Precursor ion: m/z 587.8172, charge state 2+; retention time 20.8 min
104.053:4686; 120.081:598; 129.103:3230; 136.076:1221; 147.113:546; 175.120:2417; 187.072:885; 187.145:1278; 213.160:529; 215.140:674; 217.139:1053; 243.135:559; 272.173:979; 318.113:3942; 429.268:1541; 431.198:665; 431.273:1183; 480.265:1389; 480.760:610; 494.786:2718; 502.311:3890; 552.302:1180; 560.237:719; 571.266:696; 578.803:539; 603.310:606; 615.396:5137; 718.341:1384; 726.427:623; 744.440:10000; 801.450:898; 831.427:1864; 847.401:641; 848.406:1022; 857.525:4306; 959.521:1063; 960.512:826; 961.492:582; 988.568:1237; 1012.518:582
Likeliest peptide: ADMLELAQKR (firm)
PTMs: none
Chemical formula: C49H87N15O16S
Explained intensity: 67%
Backbone bonds with an ion: 8 of 9
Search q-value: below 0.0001
Protein match: Formate dehydrogenase, beta subunit, putative (DVU_2481, Q728X1)
Taxon: Nitratidesulfovibrio vulgaris
Observed mass: 1173.620 Da
Residues the ladder does not order: Q8-K9
Interpreted peaks:
  104.053 imm M
  175.120 y1
  187.072 b2
  243.135 int LE
  318.113 b3
  429.268 y7^2
  431.198 b4
  431.273 y3
  494.786 y8^2
  502.311 y4
  552.302 y9^2
  560.237 b5
  615.396 y5
  726.427 y6-H2O
  744.440 y6
  857.525 y7
  988.568 y8
Probably mixed in: TLKLDADLER, 2+, precursor 587.33. Ions: b2 215.140, y5 603.310, y6 718.341, y7 831.427, y8 959.521

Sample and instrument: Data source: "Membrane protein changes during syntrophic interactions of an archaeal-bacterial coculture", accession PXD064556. Species in the dataset: Nitratidesulfovibrio vulgaris str. Hildenborough and Methanococcus maripaludis S2. Sample details: material: whole cells; medium: CCMA medium, anaerobic, 37 °C; time: stationary phase. Digest: trypsin. MS2 spectra: HCD, acquired on Orbitrap Exploris 480.